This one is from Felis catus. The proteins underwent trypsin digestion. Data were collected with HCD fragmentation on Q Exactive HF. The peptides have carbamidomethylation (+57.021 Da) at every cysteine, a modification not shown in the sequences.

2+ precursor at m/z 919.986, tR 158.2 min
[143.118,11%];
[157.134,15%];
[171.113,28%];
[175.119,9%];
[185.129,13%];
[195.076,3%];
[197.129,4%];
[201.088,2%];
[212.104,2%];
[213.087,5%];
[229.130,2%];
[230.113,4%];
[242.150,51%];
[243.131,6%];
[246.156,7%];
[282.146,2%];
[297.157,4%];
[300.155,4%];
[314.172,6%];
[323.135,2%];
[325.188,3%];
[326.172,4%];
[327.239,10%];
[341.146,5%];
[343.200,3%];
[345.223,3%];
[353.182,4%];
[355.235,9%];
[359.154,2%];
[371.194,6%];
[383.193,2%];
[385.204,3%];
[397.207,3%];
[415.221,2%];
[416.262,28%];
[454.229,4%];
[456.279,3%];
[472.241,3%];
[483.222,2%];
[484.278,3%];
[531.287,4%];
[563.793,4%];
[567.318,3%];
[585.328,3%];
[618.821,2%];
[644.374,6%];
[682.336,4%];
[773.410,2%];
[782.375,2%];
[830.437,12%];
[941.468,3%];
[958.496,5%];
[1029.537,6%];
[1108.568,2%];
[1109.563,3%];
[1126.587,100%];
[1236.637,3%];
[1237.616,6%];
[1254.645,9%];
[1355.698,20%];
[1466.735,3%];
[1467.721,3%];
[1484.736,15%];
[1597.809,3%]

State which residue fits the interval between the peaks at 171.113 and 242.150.
The interval measures 71.037 and matches alanine (A), residue mass 71.037.

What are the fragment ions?
y1 +R: 175.12
y2 +A: 246.16
y3 +V: 345.22
y4 +A: 416.26
y5 +D: 531.29
y6 +L: 644.37
y7 +E: 773.41
y8 +G: 830.44
y9 +Q: 958.50
y10 +A: 1029.54
y11 +P: 1126.59
y11(2+): 563.79
y12 +Q: 1254.65
y13 +T: 1355.70
y14 +E: 1484.74
y15 +I: 1597.81
b2 +AV: 171.11
b3 +A: 242.15
b4 +I: 355.24
b5 +E: 484.28
b6 +T: 585.33
y2-17: 229.13
y9-17: 941.47
y11-18: 1108.57
y11-17: 1109.56
y12-18: 1236.64
y12-17: 1237.62
y12-18(2+): 618.82
y14-18: 1466.74
y14-17: 1467.72
b6-18: 567.32
a2: 143.12
a4: 327.24
a5: 456.28
int(AI-28): 157.13
int(AI): 185.13
int(TQ-18): 212.10
int(TQ): 230.11
int(GEL-18): 282.15
int(QPA): 297.16
int(GEL): 300.16
int(AIE): 314.17
int(ETQ-18): 341.15
int(ETQ): 359.15
int(AIET): 415.22
int(IETQ): 472.24
int(PAQGE): 483.22

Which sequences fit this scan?
- AVAIETQPAQGELDAVAR	0.99

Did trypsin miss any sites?
No missed sites.

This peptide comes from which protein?
Microtubule associated protein 6 (MAP6, A0ABI7ZTN6), residues 64 to 81.

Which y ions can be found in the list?
y1, y2, y3, y4, y5, y6, y7, y8, y9, y10, y11, y12, y13, y14 and y15.